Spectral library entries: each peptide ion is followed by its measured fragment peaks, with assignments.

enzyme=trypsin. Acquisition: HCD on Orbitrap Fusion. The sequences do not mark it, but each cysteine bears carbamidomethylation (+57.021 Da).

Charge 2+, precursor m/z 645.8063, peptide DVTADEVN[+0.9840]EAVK
126.09 = 161
129.10 = 613 <y1-H2O>
130.09 = 169 <y1-NH3>
136.08 = 386
141.07 = 168
145.10 = 253 <int TA-CO>
147.11 = 412 <y1>
173.09 = 323 <int TA>
173.13 = 341 <int VT-CO>
173.46 = 159
175.12 = 164
183.11 = 164 <int VT-H2O>
185.13 = 160
187.07 = 167 <int AD>
187.11 = 1000 <a2>
187.14 = 201
199.18 = 154
201.12 = 284 <int VT>
215.10 = 375 <b2>
215.14 = 170
288.12 = 166 <int TAD>
298.14 = 245 <b3-H2O>
316.15 = 182 <b3>
317.22 = 175 <y3>
446.26 = 243 <y4>
561.29 = 360 <y5>
611.29 = 182
622.32 = 166
660.36 = 228 <y6>
667.83 = 246
791.39 = 204
878.51 = 170
904.43 = 512 <y8>
908.44 = 167
975.46 = 285 <y9>
1020.48 = 159
1076.51 = 386 <y10>
1080.52 = 179
1091.52 = 209
1108.48 = 171
Reliability: very high, 99%